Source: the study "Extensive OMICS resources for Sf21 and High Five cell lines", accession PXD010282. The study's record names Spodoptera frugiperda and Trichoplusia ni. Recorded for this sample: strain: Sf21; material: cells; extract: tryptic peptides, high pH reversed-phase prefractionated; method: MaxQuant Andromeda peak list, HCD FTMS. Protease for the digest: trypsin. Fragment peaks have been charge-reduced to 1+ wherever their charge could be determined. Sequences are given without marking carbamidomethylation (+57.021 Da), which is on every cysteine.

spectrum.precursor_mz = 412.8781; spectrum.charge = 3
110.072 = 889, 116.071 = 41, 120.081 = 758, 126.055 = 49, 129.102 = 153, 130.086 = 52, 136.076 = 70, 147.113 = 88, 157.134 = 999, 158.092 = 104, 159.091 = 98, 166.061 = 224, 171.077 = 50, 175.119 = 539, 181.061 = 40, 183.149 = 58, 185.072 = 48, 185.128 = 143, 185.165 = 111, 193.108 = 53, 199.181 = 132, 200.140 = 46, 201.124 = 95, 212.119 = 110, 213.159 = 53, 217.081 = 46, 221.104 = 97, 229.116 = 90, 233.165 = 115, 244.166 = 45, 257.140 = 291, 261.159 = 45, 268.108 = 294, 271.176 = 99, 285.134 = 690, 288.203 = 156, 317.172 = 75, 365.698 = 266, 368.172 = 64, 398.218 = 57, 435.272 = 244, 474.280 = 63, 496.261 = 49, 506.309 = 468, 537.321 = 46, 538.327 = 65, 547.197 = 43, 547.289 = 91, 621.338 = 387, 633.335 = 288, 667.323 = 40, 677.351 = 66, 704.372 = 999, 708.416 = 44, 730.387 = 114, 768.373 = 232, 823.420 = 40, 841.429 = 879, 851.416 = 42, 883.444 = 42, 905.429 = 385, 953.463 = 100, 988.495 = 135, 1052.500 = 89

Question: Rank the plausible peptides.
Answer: ALFHM(ox)DAFLR, 99%

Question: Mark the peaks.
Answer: immonium H = 110.072; immonium F = 120.081; a2+ = 157.134; y1-NH3+ = 158.092; y1+ = 175.119; b2+ = 185.128; int LF-CO = 233.165; int FH-CO = 257.140; int LF = 261.159; y2-NH3+ = 271.176; int FH = 285.134; y2+ = 288.203; int LFH = 398.218; y3+ = 435.272; y4+ = 506.309; int FHM(ox)D = 547.197; y5+ = 621.338; b6-CH4SO+ = 667.323; y6-CH4SO+ = 704.372; y6+ = 768.373; y7-CH4SO+ = 841.429; y7+ = 905.429; y8-CH4SO+ = 988.495; y8+ = 1052.500

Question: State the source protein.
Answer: DENN domain-containing protein Crag isoform X1 (LOC118274167, A0A9R0DBY9, Spodoptera frugiperda), residues 593 to 602; it is shared, with other genes numbering 1.

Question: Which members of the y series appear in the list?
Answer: y1, y2, y3, y4, y5, y6, y7 and y8.

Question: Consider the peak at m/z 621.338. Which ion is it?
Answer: The peak at m/z 621.338 is y5+: the last 5 residues (DAFLR), charge 1+.

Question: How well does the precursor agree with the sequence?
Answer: Referenced to the computed m/z of 412.8780, the error is +0.3 ppm.